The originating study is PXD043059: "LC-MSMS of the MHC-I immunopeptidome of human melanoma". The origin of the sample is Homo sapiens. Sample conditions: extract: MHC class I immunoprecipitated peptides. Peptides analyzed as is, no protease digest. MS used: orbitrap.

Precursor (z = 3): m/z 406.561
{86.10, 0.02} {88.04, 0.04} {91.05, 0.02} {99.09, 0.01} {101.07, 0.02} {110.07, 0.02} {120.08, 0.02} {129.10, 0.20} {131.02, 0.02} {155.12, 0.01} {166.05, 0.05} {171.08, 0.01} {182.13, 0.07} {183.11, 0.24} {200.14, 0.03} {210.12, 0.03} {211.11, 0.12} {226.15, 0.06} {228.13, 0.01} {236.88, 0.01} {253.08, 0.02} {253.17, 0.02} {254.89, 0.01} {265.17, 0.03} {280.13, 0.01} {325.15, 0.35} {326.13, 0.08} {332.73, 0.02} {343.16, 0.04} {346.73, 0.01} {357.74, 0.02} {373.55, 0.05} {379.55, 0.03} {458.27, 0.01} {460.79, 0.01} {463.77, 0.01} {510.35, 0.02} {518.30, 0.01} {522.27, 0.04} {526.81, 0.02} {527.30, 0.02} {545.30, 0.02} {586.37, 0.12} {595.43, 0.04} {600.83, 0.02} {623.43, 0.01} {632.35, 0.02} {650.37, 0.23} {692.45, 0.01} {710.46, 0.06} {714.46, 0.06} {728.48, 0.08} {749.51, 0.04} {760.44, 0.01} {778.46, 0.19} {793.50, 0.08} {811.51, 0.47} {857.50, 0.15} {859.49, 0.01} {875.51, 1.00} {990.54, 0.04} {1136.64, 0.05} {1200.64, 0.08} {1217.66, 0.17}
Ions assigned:
m/z 166.05: y1 +M(+15.99)
m/z 253.08: y2 +S
m/z 522.27: y4 +RI
m/z 650.37: y5 +K
m/z 778.46: y6 +K
m/z 875.51: y7 +P
m/z 990.54: y8 +D
m/z 545.30: y9^2 +V
m/z 228.13: b2 +QV
m/z 343.16: b3 +D
m/z 526.81: b9^2
m/z 458.27: y4-64
m/z 586.37: y5-64
m/z 632.35: y5-18
m/z 714.46: y6-64
m/z 760.44: y6-18
m/z 811.51: y7-64
m/z 857.50: y7-18
m/z 210.12: b2-18
m/z 211.11: b2-17
m/z 325.15: b3-18
m/z 326.13: b3-17
m/z 518.30: b9-17^2
m/z 101.07: a1
m/z 200.14: a2
m/z 1217.66: precursor
m/z 226.15: int PK
m/z 510.35: int PKKR
m/z 623.43: int PKKRI
m/z 710.46: int PKKRIS
m/z 86.10: imm. L/I
m/z 88.04: imm. D
Suggested sequence: QVDPKKRISM(+15.99) (very strong, 99%)
Modifications: oxidation on M10 | Molecular formula: C51H92N16O16S | Calculated monoisotopic mass: 1216.6598 Da | Bonds covered: 8 of 9 | Protein match: Maternal embryonic leucine zipper kinase (MELK, Q14680) | Taxon: Homo sapiens